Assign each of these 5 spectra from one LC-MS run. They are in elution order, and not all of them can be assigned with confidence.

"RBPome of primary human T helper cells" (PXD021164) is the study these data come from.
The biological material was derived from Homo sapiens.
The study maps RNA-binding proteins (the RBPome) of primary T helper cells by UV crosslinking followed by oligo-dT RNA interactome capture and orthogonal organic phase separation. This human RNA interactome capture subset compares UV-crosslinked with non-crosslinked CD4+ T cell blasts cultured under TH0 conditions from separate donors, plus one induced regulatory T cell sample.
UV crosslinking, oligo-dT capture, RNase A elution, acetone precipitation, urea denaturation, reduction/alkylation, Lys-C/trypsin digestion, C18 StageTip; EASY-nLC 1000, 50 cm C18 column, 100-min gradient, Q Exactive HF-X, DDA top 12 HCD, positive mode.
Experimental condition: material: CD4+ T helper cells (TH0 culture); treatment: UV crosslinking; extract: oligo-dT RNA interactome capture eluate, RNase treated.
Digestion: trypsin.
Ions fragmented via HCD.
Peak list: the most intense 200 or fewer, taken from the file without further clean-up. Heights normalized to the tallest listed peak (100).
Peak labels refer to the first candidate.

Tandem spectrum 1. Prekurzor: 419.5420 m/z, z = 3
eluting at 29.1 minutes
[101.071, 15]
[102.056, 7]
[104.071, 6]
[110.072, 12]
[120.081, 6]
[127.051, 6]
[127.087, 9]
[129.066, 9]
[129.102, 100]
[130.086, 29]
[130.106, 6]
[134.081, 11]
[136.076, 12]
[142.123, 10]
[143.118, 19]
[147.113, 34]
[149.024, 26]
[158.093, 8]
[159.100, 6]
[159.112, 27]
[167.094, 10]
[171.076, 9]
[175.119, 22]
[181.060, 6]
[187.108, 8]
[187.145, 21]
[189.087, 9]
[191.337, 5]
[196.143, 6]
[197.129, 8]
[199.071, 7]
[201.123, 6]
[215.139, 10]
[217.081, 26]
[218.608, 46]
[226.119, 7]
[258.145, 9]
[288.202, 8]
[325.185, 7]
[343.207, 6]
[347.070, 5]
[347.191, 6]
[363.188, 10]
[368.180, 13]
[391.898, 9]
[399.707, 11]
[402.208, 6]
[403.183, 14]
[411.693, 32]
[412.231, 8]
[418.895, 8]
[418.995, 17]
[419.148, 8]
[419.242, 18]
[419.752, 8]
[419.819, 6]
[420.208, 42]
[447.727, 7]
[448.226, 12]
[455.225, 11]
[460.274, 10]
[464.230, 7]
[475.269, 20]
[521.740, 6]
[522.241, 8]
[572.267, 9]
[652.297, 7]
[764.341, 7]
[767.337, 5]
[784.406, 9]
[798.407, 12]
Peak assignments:
* 147.113 = y1
* 347.191 = y3
* 460.274 = y4
* 798.407 = y7
* 399.707 = y7²⁺
* 464.230 = y8²⁺
* 521.740 = y9²⁺
* 572.267 = y10²⁺
* 215.139 = b2
* 129.102 = y1-H2O
* 130.086 = y1-NH3
* 258.145 = y2-H2O
* 455.225 = y8-H2O²⁺
* 197.129 = b2-H2O
* 187.145 = a2
* 102.056 = immonium E
* 110.072 = immonium H
* 130.106 = y1-H2O iso1
* 522.241 = y9²⁺ iso1
Best match: ITDESGH(cam)LAEK (moderate, 70%); alternatively something unlisted (very weak, 30%)

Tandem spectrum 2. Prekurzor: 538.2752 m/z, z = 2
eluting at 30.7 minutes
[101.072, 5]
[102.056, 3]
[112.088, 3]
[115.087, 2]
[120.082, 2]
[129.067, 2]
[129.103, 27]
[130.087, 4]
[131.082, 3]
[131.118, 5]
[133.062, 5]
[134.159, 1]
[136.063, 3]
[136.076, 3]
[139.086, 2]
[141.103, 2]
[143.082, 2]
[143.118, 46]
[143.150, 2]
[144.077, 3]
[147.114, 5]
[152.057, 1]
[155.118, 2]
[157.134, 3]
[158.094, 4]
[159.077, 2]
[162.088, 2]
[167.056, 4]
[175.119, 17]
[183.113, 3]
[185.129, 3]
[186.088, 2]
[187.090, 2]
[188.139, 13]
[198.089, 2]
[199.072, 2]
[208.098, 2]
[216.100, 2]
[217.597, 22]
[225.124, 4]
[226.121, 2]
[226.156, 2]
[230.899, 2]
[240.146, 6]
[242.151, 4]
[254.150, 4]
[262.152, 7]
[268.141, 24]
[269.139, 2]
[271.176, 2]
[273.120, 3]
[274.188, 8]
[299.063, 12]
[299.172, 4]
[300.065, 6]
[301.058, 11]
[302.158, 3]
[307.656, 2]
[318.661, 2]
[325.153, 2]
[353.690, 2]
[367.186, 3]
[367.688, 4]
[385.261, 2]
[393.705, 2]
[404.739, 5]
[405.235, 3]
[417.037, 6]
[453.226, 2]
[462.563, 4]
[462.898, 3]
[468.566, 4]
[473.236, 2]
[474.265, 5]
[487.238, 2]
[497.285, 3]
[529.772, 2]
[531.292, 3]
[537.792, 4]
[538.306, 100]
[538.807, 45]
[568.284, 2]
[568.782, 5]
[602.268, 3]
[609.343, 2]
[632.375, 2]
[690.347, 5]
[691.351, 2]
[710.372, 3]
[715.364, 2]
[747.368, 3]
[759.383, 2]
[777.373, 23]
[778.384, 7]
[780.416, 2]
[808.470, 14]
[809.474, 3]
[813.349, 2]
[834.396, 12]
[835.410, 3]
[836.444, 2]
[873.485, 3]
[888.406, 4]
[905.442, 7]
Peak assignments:
* 175.119 = y1
* 274.188 = y2
* 474.265 = y4
* 302.158 = y5²⁺
* 690.347 = y6
* 777.373 = y7
* 905.442 = y8
* 453.226 = y8²⁺
* 299.172 = b2
* 473.236 = b4
* 602.268 = b5
* 158.094 = y1-NH3
* 888.406 = y8-NH3
* 143.118 = a1
* 271.176 = a2
* 101.072 = immonium Q
* 102.056 = immonium E
* 112.088 = immonium R-NH3
* 691.351 = y6 iso1
Best match: (cam)-LQSSEAEVR (strong, 90%)
Monoisotopic mass: 1074.5306 Da
Bond coverage: 7 of 8
Source protein: Ribosome-binding protein 1 (RRBP1, Q9P2E9)
Order taken from the database: A6-E7

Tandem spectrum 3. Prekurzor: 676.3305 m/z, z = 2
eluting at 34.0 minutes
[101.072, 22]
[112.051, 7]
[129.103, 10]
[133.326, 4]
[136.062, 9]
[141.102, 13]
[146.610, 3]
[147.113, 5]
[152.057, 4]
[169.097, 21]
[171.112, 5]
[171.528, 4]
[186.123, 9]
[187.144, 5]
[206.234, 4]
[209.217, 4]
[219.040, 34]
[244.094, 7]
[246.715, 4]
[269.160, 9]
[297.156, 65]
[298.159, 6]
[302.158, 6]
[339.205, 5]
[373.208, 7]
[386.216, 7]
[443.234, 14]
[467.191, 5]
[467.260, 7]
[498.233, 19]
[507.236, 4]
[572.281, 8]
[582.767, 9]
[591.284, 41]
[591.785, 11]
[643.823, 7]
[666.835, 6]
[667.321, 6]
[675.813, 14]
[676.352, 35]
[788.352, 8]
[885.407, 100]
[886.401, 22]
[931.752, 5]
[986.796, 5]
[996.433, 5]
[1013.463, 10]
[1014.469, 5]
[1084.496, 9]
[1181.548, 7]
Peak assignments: no assignments
Best match: none found

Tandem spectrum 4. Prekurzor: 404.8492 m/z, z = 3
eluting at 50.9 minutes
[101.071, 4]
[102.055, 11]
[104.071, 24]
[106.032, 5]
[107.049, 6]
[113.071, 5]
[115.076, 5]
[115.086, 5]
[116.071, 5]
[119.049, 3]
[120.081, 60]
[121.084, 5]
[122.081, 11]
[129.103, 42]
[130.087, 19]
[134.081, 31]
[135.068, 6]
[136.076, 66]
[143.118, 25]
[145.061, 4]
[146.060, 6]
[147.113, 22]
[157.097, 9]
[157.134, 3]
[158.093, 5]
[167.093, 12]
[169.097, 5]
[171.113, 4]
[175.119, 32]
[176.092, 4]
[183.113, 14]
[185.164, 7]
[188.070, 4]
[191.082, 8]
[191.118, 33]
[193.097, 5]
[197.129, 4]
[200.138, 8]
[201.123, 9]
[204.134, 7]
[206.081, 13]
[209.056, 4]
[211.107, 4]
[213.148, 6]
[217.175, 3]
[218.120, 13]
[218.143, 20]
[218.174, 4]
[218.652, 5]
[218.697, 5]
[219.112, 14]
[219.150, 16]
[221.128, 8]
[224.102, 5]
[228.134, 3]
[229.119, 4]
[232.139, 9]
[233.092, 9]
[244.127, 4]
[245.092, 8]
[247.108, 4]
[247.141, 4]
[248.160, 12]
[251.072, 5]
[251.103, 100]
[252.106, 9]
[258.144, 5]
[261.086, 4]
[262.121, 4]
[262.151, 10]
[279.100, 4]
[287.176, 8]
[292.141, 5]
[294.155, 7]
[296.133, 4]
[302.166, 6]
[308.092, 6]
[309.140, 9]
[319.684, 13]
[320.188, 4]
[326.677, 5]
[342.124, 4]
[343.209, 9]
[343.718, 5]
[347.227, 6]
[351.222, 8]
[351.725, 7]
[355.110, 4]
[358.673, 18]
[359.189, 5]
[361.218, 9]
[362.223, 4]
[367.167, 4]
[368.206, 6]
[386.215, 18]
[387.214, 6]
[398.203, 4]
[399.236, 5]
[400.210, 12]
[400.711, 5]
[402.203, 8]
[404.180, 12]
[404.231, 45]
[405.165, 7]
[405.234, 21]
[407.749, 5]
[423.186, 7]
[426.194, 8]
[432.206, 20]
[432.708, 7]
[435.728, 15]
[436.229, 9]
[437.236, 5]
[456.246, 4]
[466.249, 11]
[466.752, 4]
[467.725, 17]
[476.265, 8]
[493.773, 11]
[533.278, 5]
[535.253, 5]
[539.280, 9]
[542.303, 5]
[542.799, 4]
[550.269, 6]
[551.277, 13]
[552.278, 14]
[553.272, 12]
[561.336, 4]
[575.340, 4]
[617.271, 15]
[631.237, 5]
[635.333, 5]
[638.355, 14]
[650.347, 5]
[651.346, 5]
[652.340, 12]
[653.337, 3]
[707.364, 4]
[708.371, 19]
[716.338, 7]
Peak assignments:
* 147.113 = y1
* 423.186 = y3
* 617.271 = y4
* 309.140 = y4²⁺
* 716.338 = y5
* 358.673 = y5²⁺
* 432.206 = y6²⁺
* 467.725 = y7²⁺
* 279.100 = b2
* 129.103 = y1-H2O
* 130.087 = y1-NH3
* 258.144 = y2-H2O
* 359.189 = y3-CH4SO
* 553.272 = y4-CH4SO
* 652.340 = y5-CH4SO
* 400.210 = y6-CH4SO²⁺
* 435.728 = y7-CH4SO²⁺
* 261.086 = b2-H2O
* 251.103 = a2
* 102.055 = immonium E
* 120.081 = immonium F
* 136.076 = immonium Y
* 121.084 = immonium F iso1
* 252.106 = a2 iso1
* 400.711 = y6-CH4SO²⁺ iso1
* 432.708 = y6²⁺ iso1
* 436.229 = y7-CH4SO²⁺ iso1
* 653.337 = y5-CH4SO iso1
Best match: DYAFVH(cam)M(ox)EK (moderate, 75%); alternatively something unlisted (very weak, 25%)

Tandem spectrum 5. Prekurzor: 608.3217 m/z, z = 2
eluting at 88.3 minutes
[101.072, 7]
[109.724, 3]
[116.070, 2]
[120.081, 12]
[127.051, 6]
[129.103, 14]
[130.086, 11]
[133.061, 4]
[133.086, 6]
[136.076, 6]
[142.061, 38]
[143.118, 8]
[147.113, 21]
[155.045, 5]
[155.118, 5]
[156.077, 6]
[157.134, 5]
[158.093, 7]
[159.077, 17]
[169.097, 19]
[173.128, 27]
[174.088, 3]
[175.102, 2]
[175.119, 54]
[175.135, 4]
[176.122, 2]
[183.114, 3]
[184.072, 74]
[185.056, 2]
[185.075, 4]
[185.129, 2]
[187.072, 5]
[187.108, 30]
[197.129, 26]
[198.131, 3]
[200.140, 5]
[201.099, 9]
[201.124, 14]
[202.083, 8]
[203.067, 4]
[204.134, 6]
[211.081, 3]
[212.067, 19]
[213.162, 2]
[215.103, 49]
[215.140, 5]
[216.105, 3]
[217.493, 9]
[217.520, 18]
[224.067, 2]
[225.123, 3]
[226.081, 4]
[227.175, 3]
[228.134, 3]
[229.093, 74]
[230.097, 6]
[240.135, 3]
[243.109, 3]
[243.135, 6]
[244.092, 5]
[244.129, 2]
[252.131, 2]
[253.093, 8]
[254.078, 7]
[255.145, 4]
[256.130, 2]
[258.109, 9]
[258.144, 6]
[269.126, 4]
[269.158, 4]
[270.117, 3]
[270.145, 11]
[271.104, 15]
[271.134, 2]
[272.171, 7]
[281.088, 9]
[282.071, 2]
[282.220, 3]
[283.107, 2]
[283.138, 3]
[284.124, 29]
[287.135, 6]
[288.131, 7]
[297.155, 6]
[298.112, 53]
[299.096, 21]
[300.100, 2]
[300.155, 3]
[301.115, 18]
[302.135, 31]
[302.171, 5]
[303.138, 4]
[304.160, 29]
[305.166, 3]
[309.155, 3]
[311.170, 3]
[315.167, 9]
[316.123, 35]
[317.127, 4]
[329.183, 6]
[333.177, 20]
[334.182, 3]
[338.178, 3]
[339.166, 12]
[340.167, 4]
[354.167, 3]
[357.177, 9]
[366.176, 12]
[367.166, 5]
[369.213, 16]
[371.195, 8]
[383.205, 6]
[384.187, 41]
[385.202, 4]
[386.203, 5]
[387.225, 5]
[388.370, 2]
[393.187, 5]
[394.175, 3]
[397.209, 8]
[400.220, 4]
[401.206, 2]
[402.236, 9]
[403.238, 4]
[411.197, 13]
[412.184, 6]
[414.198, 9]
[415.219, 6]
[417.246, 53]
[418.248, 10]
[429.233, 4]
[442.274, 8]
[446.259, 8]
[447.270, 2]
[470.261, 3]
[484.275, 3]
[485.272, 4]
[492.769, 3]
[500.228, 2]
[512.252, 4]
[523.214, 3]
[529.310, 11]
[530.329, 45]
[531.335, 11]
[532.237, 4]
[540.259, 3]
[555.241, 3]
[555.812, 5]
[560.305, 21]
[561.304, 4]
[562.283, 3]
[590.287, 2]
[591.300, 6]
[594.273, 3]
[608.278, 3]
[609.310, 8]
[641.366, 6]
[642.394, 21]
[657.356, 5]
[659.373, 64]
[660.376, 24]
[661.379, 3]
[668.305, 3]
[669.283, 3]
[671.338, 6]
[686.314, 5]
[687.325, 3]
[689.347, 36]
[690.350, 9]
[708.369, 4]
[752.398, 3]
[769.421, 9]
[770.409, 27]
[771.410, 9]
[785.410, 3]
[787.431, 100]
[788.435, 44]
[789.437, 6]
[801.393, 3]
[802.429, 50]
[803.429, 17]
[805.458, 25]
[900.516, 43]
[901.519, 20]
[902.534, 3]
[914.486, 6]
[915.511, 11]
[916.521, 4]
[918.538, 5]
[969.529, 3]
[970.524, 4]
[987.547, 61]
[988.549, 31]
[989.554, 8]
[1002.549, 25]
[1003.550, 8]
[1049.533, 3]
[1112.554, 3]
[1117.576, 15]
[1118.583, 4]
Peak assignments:
* 175.119 = y1
* 304.160 = y2
* 417.246 = y3
* 530.329 = y4
* 659.373 = y5
* 787.431 = y6
* 900.516 = y7
* 987.547 = y8
* 229.093 = b2
* 316.123 = b3
* 686.314 = b6
* 158.093 = y1-NH3
* 287.135 = y2-NH3
* 400.220 = y3-NH3
* 641.366 = y5-H2O
* 769.421 = y6-H2O
* 770.409 = y6-NH3
* 969.529 = y8-H2O
* 970.524 = y8-NH3
* 485.272 = y8-H2O²⁺
* 211.081 = b2-H2O
* 212.067 = b2-NH3
* 298.112 = b3-H2O
* 299.096 = b3-NH3
* 411.197 = b4-H2O
* 412.184 = b4-NH3
* 668.305 = b6-H2O
* 669.283 = b6-NH3
* 201.099 = a2
* 288.131 = a3
* 173.128 = int. SL-CO
* 174.088 = int. NS-CO
* 183.114 = int. SL-H2O
* 184.072 = int. NS-H2O
* 201.124 = int. SL
* 202.083 = int. NS
* 215.140 = int. EI-CO
* 225.123 = int. EI-H2O
* 227.175 = int. IL
* 243.135 = int. EI
* 258.109 = int. QE
* 297.155 = int. NSL-H2O
* 311.170 = int. SLQ-H2O
* 315.167 = int. NSL
* 329.183 = int. SLQ
* 371.195 = int. LQE
* 484.275 = int. LQEI
* 101.072 = immonium Q
* 176.122 = y1 iso1
* 185.075 = int. NS-H2O iso1
* 230.097 = b2 iso1
* 300.100 = b3-NH3 iso1
* 305.166 = y2 iso1
* 317.127 = b3 iso1
* 418.248 = y3 iso1
* 531.335 = y4 iso1
* 660.376 = y5 iso1
* 661.379 = y5 iso2
* 771.410 = y6-NH3 iso1
* 788.435 = y6 iso1
* 789.437 = y6 iso2
* 901.519 = y7 iso1
* 988.549 = y8 iso1
* 989.554 = y8 iso2
Best match: (cam)-GNSLQEILER (moderate, 70%); alternatively something unlisted (very weak, 30%)